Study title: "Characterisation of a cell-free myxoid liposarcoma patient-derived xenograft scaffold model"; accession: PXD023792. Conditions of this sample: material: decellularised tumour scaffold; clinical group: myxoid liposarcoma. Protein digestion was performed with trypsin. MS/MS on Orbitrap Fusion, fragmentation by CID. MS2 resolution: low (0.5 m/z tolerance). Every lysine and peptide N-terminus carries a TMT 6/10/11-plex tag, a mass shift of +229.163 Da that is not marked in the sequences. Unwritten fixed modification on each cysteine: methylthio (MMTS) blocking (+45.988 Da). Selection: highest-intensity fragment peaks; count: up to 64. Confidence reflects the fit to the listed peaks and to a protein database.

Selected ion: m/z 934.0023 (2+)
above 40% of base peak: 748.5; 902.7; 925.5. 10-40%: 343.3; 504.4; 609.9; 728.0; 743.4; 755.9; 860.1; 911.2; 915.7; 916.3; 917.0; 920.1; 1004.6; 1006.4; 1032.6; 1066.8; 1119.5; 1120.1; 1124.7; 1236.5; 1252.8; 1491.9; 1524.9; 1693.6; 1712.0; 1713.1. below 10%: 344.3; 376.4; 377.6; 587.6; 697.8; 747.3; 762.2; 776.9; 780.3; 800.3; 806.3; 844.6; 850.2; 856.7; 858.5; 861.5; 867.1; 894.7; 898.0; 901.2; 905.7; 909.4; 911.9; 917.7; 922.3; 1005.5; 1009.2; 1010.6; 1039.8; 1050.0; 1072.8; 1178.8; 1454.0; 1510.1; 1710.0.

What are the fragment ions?
748.5 y4
1119.5 b8
1124.7 y7
1491.9 b11
1006.4 b7
743.4 b5
343.3 b1
1252.8 y8
504.4 y2
1524.9 y11
861.5 y5
1010.6 y6
376.4 y1
844.6 y5-NH3

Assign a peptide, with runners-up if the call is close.
LNSAQNCLPFQK, 0.99

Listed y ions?
y1, y2, y4, y5, y6, y7, y8 and y11.

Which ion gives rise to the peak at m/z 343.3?
Peak m/z 343.3 -> b1: the first residue (L), charge 1+.

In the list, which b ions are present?
b1, b5, b7, b8 and b11.

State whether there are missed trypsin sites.
No, none.